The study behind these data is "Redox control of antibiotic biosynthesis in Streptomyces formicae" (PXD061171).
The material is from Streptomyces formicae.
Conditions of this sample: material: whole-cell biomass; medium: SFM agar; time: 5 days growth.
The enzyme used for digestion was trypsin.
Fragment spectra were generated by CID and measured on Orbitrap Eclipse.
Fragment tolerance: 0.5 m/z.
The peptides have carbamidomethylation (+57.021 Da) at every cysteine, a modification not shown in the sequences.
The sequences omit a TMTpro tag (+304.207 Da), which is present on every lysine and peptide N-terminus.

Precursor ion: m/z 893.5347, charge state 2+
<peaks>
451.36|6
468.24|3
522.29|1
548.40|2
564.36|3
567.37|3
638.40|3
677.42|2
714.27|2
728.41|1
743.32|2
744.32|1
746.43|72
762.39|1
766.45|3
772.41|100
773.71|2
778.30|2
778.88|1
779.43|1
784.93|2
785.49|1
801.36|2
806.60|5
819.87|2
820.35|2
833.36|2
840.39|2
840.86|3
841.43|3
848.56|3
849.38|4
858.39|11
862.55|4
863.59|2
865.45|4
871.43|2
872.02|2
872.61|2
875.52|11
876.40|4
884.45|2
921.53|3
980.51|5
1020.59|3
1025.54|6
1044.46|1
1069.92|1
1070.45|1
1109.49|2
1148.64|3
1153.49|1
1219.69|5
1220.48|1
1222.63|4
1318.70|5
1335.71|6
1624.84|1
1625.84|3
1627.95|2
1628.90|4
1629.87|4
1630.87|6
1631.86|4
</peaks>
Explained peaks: y1 at 451.36 | b1 at 468.24 | y2 at 564.36 | b2 at 567.37 | b3 at 638.40 | y3 at 677.42 | b4 at 766.45 | y4 at 806.60 | b5-NH3 at 848.56 | b5 at 865.45 | y5 at 921.53 | b6 at 980.51 | y6 at 1020.59 | b7 at 1109.49 | y7 at 1148.64 | y8 at 1219.69 | b8 at 1222.63 | b9 at 1335.71
Candidate peptides:
* YVAQVDELLK | firm, 99%
PTMs: only the fixed ones | Theoretical neutral mass: 1785.0533 Da | Precursor error: +0.8 ppm | Share of listed intensity explained: 18% | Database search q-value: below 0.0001 | Protein: Ribosome-recycling factor (frr, A0A291QH91) | Position in protein: 167-176 | Precursor neutral mass: 1785.055 Da | Order taken from the database: none